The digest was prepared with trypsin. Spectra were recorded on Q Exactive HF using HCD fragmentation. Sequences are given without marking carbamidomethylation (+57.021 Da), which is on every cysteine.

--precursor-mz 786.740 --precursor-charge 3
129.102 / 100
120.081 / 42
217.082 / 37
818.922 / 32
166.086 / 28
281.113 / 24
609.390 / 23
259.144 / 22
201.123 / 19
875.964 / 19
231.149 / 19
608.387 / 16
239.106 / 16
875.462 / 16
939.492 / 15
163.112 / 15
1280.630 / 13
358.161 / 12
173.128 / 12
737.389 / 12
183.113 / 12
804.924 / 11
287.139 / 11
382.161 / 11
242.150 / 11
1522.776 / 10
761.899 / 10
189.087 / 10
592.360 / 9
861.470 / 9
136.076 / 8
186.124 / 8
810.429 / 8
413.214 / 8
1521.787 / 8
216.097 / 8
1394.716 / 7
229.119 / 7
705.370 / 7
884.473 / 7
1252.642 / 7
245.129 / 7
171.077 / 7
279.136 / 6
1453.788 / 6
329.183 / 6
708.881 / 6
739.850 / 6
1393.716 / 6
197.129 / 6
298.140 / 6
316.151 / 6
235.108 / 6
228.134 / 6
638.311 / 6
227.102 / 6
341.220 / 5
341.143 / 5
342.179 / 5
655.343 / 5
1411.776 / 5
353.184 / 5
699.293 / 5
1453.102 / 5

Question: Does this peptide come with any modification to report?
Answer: The answer is no.

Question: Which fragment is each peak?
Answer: imm(F) 120.081; imm(Y) 136.076; y1+ 166.086; a2+ 201.123; b2+ 229.119; y2+ 281.113; VTD-H2O internal 298.140; VTD internal 316.151; QVT internal 329.183; PEN internal 341.143; NLL internal 341.220; y3+ 382.161; b12++ 708.881; b13++ 737.389; b7+ 810.429; b14++ 818.922; b15++ 875.462; b15++ M+1 875.964; b16++ 939.492

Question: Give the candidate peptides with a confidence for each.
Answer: DLKPENLLIDHQGYIQVTDF
Reliability: very strong, 99%

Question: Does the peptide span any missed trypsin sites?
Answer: Missed cleavages: none.

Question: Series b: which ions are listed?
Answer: b2, b7, b12, b13, b14, b15 and b16.